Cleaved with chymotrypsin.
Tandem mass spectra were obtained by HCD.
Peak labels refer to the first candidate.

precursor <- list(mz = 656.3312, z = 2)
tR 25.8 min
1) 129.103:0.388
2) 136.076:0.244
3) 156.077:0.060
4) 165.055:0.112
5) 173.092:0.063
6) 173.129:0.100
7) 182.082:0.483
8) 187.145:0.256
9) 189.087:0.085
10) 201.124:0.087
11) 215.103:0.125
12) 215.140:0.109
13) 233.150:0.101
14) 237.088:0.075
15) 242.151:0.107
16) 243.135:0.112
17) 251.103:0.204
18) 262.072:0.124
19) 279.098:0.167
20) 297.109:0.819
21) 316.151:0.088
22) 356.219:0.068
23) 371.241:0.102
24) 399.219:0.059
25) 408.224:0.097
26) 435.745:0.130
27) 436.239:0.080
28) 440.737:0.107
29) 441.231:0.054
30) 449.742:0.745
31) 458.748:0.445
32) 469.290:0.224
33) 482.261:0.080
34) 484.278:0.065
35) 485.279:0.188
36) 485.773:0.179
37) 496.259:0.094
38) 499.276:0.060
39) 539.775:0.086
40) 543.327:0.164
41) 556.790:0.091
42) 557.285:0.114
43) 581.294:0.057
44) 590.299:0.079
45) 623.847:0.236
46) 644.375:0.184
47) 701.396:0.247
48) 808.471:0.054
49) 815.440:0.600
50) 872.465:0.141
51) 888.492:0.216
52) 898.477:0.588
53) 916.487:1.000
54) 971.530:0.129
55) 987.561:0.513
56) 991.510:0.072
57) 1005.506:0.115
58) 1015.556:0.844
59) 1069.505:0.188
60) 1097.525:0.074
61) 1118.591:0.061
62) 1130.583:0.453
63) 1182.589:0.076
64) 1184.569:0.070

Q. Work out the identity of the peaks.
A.
- y(1), 182.082
- y(2), 297.109
- y(10), 1097.525
- b(2), 215.140
- b(3), 371.241
- b(5), 543.327
- b(6), 644.375
- b(7), 701.396
- b(8), 815.440
- b(8)²⁺, 408.224
- b(9), 916.487
- b(9)²⁺, 458.748
- b(10), 1015.556
- b(11), 1130.583
- y(2)-H2O, 279.098
- b(8)-H2O²⁺, 399.219
- b(9)-H2O, 898.477
- b(9)-H2O²⁺, 449.742
- b(10)-H2O²⁺, 499.276
- b(11)-H2O²⁺, 556.790
- b(11)-NH3²⁺, 557.285
- a(2), 187.145
- a(9), 888.492
- a(10), 987.561
- internal AT, 173.092
- internal TV-CO, 173.129
- internal TV, 201.124
- internal VN[Deamidated], 215.103
- internal TVN[Deamidated], 316.151
- immonium Y, 136.076

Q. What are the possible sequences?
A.
  TIRATTGNTVN[Deamidated]Y 99%

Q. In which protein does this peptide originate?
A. Cubilin (CUBN, O60494), residues 1309 to 1320.

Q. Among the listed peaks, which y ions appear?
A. y1, y2 and y10.

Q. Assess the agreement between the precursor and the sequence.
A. The m/z should be 656.3306 in theory, so the error is +0.9 ppm.

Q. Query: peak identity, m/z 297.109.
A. Peak m/z 297.109 -> y(2): the last 2 residues (NY), charge 1+.